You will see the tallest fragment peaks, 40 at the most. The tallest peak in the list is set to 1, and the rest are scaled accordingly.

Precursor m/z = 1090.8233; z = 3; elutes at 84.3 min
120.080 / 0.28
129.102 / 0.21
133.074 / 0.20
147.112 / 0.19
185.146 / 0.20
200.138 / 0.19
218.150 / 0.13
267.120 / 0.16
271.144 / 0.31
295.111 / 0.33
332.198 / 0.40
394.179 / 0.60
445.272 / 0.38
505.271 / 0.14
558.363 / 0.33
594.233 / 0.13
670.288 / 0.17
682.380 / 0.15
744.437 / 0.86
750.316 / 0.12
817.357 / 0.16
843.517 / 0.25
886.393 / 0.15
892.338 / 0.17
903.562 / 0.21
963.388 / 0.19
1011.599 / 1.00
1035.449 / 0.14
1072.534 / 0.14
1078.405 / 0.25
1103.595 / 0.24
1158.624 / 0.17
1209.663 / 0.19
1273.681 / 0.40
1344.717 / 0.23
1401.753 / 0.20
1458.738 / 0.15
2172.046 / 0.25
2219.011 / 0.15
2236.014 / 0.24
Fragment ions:
120.080  imm(F)
129.102  y1-H2O
147.112  y1
200.138  y2-H2O
218.150  y2
267.120  a2
295.111  b2
332.198  y3
394.179  b3
445.272  y4
558.363  y5
670.288  b5
744.437  y6
817.357  b6
843.517  y7
886.393  b7-H2O
1011.599  y9
1035.449  b8
1158.624  y10
1209.663  y11-CH4SO
1273.681  y11
1344.717  y12
1458.738  y13
2172.046  y21-CH4SO
2219.011  y21-NH3
2236.014  y21
Best match: M[Oxidation]FVFEFSMPSDNSGGYNADM[Oxidation]PAVWLLNAK
Estimated probability: 99%
Theoretical neutral mass: 3269.4508 Da; Precursor error: -0.8 ppm; Intensity explained: 74%; Backbone bonds with an ion: 17 of 28; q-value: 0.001; Precursor neutral mass: 3269.448 Da

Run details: Enzymatic digestion was performed using trypsin.